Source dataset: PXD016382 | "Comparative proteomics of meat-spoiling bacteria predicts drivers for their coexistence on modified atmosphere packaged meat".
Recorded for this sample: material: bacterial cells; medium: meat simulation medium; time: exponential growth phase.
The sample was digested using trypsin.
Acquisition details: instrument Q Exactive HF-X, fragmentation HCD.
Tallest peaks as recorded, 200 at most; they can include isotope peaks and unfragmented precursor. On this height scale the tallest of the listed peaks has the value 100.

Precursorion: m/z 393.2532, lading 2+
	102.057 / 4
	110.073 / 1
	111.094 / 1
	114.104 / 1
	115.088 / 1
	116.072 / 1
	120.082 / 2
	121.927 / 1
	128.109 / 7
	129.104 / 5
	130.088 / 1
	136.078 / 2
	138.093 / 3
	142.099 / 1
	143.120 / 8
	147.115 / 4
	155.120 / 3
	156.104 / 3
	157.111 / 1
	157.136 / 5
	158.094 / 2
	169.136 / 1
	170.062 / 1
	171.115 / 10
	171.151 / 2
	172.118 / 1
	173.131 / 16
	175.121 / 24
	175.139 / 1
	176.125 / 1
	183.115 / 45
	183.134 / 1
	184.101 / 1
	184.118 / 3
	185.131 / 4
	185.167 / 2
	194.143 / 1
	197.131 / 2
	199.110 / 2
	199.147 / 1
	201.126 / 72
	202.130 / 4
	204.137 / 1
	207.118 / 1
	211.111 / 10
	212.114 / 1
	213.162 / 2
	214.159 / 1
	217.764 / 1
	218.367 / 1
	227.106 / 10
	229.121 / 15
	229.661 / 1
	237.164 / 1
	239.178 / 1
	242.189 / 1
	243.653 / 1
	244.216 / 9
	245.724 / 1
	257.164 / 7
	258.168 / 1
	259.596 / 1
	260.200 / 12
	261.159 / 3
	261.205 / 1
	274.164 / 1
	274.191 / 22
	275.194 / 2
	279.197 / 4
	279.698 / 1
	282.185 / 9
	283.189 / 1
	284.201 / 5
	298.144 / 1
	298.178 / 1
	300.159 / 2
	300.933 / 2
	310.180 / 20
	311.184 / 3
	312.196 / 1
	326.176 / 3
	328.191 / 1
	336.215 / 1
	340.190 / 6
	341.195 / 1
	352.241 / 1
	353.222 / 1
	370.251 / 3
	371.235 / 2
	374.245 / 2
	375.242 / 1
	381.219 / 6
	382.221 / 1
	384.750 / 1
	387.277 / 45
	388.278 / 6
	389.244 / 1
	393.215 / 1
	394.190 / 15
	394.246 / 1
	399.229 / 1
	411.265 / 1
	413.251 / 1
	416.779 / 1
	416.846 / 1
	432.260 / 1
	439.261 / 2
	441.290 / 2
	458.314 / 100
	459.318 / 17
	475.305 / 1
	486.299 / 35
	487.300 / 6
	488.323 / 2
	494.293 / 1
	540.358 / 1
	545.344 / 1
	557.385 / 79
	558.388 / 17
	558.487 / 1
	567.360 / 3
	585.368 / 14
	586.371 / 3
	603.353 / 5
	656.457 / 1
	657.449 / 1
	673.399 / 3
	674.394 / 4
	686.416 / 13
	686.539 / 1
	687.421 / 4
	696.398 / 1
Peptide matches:
- EVVALVR, probability 99%
Modified residues: none
Monoisotopic mass: 784.4807 Da
Error: +14.2 ppm
Explained intensity: 63%
Bond coverage: 6 of 6
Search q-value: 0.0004
Measured neutral mass: 784.492 Da
Peak identities:
* 102.057 = a1
* 143.120 = VA-CO internal
* 157.111 = y1-H2O
* 157.136 = AL-CO internal
* 158.094 = y1-NH3
* 171.115 = VA internal
* 171.151 = VV-CO internal
* 172.118 = VA internal M+1
* 175.121 = y1
* 176.125 = y1 M+1
* 185.131 = AL internal
* 185.167 = LV-CO internal
* 199.147 = VV internal
* 201.126 = a2
* 202.130 = a2 M+1
* 211.111 = b2-H2O
* 212.114 = b2-H2O M+1
* 213.162 = LV internal
* 229.121 = b2
* 229.661 = y4++
* 257.164 = y2-NH3
* 258.168 = y2-NH3 M+1
* 274.191 = y2
* 275.194 = y2 M+1
* 279.197 = y5++
* 279.698 = y5++ M+1
* 284.201 = VAL internal
* 310.180 = b3-H2O
* 311.184 = b3-H2O M+1
* 328.191 = b3
* 370.251 = y3-NH3
* 371.235 = a4
* 381.219 = b4-H2O
* 382.221 = b4-H2O M+1
* 387.277 = y3
* 388.278 = y3 M+1
* 399.229 = b4
* 441.290 = y4-NH3
* 458.314 = y4
* 459.318 = y4 M+1
* 540.358 = y5-NH3
* 557.385 = y5
* 558.388 = y5 M+1
* 656.457 = y6
Another precursor seems to contribute: VTVPEIK [z=2] - y1 147.115, y2 260.200, y3 389.244, y4 486.299, y5 585.368, y6 686.416